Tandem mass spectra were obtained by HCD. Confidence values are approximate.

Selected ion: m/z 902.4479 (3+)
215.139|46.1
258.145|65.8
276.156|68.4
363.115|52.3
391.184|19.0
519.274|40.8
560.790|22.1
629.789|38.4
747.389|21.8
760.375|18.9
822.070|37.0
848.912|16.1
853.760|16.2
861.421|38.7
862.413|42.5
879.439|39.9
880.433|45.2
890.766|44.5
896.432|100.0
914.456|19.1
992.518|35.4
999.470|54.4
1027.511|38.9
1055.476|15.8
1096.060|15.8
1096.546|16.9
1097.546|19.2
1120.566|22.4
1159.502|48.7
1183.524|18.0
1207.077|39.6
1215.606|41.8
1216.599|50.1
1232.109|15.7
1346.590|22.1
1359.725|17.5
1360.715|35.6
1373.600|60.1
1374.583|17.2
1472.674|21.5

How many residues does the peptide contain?
The peptide is 23 residues long.

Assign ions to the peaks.
896.43 → p-H2O(3+)
276.16 → y2
258.15 → y2-H2O
1373.60 → y11
999.47 → y8
1159.50 → y9
215.14 → a2
862.41 → y7
1215.61 → b21(2+)
519.27 → y4
879.44 → b8
1207.08 → b21-NH3(2+)
1027.51 → y17(2+)
861.42 → b8-H2O
629.79 → y10(2+)
992.52 → b9
1120.57 → b10
560.79 → b10(2+)
747.39 → y6
1472.67 → y12
391.18 → y3
848.91 → y14-NH3(2+)
1096.06 → y18(2+)
1232.11 → y21(2+)

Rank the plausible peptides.
ELSANHNILQIVDVC(+57.02)HDVEKDEK
Confidence: near certain, 99%
Competing matches: none found